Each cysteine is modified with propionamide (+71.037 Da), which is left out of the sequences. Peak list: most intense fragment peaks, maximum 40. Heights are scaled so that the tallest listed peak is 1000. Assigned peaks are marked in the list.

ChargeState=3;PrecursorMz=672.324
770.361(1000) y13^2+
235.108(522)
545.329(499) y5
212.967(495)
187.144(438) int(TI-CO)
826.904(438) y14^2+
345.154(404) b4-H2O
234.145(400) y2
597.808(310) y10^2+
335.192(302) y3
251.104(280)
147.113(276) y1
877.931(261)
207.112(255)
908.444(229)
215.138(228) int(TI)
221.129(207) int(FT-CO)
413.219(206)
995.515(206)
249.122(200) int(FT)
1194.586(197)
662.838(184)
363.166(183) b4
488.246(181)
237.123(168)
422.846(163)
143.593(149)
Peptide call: GGFTITDEYDDKQPLTSK (90%)
Chemical formula: C88H135N21O33
Calculated mass: 2013.9531 Da
Matched intensity: 58%
Bond coverage: 7 of 17
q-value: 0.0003
Residues whose order the peaks leave open: G1-T4, T6-E8, Y9-Q13, P14-L15

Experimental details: Taxon: Bos taurus. Digestion of the proteins employed trypsin. Mass spectrometer: Q Exactive HF.